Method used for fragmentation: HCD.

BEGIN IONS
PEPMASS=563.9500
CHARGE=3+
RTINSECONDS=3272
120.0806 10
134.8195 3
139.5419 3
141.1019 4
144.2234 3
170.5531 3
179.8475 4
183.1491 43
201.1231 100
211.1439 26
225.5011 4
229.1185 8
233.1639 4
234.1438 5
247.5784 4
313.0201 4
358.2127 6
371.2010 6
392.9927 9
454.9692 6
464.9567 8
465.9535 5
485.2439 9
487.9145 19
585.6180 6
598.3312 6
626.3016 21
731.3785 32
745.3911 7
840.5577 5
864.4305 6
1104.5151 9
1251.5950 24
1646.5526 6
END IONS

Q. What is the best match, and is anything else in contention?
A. DIPIFTEEFLNHSK
Posterior probability: 0.90

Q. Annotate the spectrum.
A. 120.0806 = F immonium, 183.1491 = IP-CO internal, 201.1231 = a2+, 211.1439 = IP internal, 229.1185 = b2+, 234.1438 = y2+, 358.2127 = PIF internal, 371.2010 = y3+, 485.2439 = y4+, 487.9145 = y12+++, 598.3312 = y5+, 626.3016 = y10++, 731.3785 = y12++, 745.3911 = y6+, 1104.5151 = y9+, 1251.5950 = y10+